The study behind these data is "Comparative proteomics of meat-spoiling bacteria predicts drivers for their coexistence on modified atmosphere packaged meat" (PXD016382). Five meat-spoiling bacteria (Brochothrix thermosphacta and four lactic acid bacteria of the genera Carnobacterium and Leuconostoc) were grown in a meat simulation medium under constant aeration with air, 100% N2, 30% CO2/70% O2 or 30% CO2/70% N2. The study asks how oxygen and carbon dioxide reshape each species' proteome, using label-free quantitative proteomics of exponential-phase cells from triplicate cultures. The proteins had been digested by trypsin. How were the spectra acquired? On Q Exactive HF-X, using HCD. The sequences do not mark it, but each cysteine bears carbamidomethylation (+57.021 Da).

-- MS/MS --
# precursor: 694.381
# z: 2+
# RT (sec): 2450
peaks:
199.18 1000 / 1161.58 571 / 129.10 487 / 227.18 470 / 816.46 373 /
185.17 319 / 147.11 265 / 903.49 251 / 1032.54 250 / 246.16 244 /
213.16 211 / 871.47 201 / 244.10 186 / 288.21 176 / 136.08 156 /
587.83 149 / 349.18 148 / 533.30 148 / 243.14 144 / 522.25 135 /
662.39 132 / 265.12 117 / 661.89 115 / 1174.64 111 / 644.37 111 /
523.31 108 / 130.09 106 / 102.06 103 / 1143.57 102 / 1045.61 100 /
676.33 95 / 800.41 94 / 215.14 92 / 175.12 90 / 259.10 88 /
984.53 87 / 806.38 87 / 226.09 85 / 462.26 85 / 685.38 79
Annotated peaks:
147.11,y1
349.18,y3
462.26,y4
533.30,y5
816.46,y8
903.49,y9
1032.54,y10
1161.58,y11
227.18,b2
129.10,y1-H2O
130.09,y1-NH3
1143.57,y11-H2O
199.18,a2
215.14,internal-IE-CO
243.14,internal-IE
259.10,internal-EE
102.06,imm E
Possible identities:
1. IIEESPSVAISDK (very high, 99%)
Modifications: none | Chemical formula: C60H102N14O23 | Calculated monoisotopic mass: 1386.7242 Da | Intensity explained: 60% | Bonds covered: 8 of 12 | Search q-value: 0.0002 | Organism: Carnobacterium maltaromaticum | Observed mass: 1386.747 Da | Stretches of unproven order: P6-V8, S11-D12